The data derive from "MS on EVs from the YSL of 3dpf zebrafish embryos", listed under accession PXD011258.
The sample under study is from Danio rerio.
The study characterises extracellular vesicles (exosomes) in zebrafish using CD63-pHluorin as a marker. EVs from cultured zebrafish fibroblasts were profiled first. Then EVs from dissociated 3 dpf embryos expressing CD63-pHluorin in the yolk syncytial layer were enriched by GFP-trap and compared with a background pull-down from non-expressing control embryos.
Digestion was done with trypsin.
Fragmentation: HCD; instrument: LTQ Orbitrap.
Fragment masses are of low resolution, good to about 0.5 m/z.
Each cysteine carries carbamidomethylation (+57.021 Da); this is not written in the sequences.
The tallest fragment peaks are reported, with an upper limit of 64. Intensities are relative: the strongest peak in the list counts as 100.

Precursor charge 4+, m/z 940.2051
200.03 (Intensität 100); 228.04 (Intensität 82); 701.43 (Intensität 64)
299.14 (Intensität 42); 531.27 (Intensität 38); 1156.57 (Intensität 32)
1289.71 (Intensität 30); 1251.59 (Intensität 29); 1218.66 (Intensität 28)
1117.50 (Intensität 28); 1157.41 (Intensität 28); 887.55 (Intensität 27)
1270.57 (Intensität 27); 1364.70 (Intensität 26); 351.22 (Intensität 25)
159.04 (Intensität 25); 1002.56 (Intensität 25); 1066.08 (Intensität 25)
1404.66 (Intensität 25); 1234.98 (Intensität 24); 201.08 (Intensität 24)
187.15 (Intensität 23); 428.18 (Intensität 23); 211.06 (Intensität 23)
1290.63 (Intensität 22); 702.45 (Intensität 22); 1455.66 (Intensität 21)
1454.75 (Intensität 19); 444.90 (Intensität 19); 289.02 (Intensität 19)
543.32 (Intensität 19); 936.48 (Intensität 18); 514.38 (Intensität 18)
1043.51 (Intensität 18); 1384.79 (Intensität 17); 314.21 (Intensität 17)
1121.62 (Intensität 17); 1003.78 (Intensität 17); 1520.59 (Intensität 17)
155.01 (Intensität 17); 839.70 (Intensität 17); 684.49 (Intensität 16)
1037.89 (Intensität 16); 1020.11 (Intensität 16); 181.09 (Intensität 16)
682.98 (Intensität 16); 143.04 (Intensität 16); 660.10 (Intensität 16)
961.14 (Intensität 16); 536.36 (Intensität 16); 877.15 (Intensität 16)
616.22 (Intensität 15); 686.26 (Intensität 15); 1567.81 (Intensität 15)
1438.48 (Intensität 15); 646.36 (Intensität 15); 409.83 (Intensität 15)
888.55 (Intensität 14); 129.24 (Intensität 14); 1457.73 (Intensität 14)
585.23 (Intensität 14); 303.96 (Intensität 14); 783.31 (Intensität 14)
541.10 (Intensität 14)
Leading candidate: NLAEILSDREEIAHSMQSTLDDATDDWGIKVER (confident, 99%)
Mods: none | Calculated monoisotopic mass: 3756.7901 Da | Protein's organism: Danio rerio | Observed mass: 3756.791 Da
Peak identities:
200.03 (Intensität 100) = a2; 228.04 (Intensität 82) = b2; 701.43 (Intensität 64) = y6
299.14 (Intensität 42) = b3; 531.27 (Intensität 38) = y4; 1156.57 (Intensität 32) = ?
1289.71 (Intensität 30) = y11; 1251.59 (Intensität 29) = ?; 1218.66 (Intensität 28) = y10
1117.50 (Intensität 28) = y9; 1157.41 (Intensität 28) = ?; 887.55 (Intensität 27) = y7
1270.57 (Intensität 27) = b11 or b23^2; 1364.70 (Intensität 26) = y24-H2O^2; 351.22 (Intensität 25) = y6^2
159.04 (Intensität 25) = immonium W; 1002.56 (Intensität 25) = y8; 1066.08 (Intensität 25) = ?
1404.66 (Intensität 25) = y12; 1234.98 (Intensität 24) = b22^2; 201.08 (Intensität 24) = ?
187.15 (Intensität 23) = ?; 428.18 (Intensität 23) = b4; 211.06 (Intensität 23) = b2-NH3
1290.63 (Intensität 22) = y11 iso1; 702.45 (Intensität 22) = y6 iso1; 1455.66 (Intensität 21) = b13 iso1
1454.75 (Intensität 19) = b13; 444.90 (Intensität 19) = ?; 289.02 (Intensität 19) = ?
543.32 (Intensität 19) = ?; 936.48 (Intensität 18) = ?; 514.38 (Intensität 18) = ?
1043.51 (Intensität 18) = ?; 1384.79 (Intensität 17) = ?; 314.21 (Intensität 17) = ?
1121.62 (Intensität 17) = ?; 1003.78 (Intensität 17) = ?; 1520.59 (Intensität 17) = ?
155.01 (Intensität 17) = ?; 839.70 (Intensität 17) = ?; 684.49 (Intensität 16) = ?
1037.89 (Intensität 16) = ?; 1020.11 (Intensität 16) = b27^3; 181.09 (Intensität 16) = ?
682.98 (Intensität 16) = ?; 143.04 (Intensität 16) = ?; 660.10 (Intensität 16) = ?
961.14 (Intensität 16) = ?; 536.36 (Intensität 16) = ?; 877.15 (Intensität 16) = ?
616.22 (Intensität 15) = ?; 686.26 (Intensität 15) = ?; 1567.81 (Intensität 15) = ?
1438.48 (Intensität 15) = ?; 646.36 (Intensität 15) = ?; 409.83 (Intensität 15) = ?
888.55 (Intensität 14) = y7 iso1; 129.24 (Intensität 14) = ?; 1457.73 (Intensität 14) = ?
585.23 (Intensität 14) = ?; 303.96 (Intensität 14) = ?; 783.31 (Intensität 14) = ?
541.10 (Intensität 14) = ?